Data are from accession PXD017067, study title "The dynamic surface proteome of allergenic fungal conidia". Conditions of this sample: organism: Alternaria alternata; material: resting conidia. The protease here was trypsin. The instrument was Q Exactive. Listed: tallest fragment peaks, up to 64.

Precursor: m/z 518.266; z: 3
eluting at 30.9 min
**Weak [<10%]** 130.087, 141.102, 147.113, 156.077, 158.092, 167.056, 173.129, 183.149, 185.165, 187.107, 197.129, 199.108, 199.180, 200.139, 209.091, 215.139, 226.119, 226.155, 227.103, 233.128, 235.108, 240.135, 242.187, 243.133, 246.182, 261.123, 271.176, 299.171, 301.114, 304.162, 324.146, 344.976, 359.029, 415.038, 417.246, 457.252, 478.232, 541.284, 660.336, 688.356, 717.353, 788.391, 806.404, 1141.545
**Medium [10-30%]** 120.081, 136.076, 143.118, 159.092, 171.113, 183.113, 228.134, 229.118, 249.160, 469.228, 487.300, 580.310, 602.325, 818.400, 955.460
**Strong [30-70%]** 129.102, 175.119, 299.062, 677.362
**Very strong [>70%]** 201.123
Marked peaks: 175.119 [y1+]; 487.300 [y4+]; 602.325 [y5+]; 717.353 [y6+]; 818.400 [y7+]; 955.460 [y8+]; 478.232 [y8++]; 1141.545 [y9+]; 171.113 [b2+]; 228.134 [b3+]; 158.092 [y1-NH3+]; 271.176 [y2-NH3+]; 469.228 [y8-H2O++]; 143.118 [a2+]; 200.139 [a3+]; 299.171 [int GGLA]; 159.092 [Imm-W]
Call: IGGLAWHTDDQALR
ID confidence: near certain
Not ruled out: -
Modifications: none
Bonds covered: 9 of 13
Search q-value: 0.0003
Neutral mass: 1551.776 Da